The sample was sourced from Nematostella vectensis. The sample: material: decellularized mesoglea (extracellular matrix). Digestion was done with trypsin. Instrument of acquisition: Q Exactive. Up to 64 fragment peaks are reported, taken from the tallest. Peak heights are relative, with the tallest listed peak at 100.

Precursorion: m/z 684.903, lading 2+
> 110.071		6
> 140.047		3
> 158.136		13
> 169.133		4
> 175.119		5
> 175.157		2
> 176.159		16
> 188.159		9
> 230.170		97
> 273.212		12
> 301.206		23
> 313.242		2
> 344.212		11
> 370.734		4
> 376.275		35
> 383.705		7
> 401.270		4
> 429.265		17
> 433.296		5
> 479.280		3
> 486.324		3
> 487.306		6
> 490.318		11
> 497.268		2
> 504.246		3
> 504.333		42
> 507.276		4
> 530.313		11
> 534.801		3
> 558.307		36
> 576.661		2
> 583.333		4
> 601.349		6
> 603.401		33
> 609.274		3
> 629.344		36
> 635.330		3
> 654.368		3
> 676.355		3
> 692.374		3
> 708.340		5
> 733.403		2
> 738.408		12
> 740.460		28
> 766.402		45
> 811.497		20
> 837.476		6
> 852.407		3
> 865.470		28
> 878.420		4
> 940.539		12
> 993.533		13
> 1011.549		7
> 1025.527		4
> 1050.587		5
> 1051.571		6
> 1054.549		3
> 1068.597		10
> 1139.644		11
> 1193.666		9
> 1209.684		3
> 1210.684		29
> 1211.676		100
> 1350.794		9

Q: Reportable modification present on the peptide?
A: Yes, the following: a TMT 6/10/11-plex tag on the N-terminus and a TMT 6/10/11-plex tag on K8.

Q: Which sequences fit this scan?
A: {"[TMT6plex]-AQEAHVQK[TMT6plex]": "almost certain, 99%"}

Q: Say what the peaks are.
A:
  376.275 y1
  504.333 y2
  603.401 y3
  740.460 y4
  370.734 y4 2+
  811.497 y5
  940.539 y6
  1068.597 y7
  534.801 y7 2+
  301.206 b1
  429.265 b2
  558.307 b3
  629.344 b4
  766.402 b5
  383.705 b5 2+
  865.470 b6
  993.533 b7
  497.268 b7 2+
  486.324 y2-H2O
  487.306 y2-NH3
  1050.587 y7-H2O
  1051.571 y7-NH3
  273.212 a1
  401.270 a2
  530.313 a3
  601.349 a4
  738.408 a5
  837.476 a6
  110.071 immonium H
  230.170 intact tag

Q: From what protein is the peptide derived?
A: Sodium/calcium exchanger membrane region domain-containing protein (NEMVEDRAFT_v1g214543, A7SMH8), residues 303 to 310.

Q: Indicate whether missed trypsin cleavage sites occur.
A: Missed cleavages: none.

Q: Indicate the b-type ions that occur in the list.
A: b1, b2, b3, b4, b5, b6 and b7.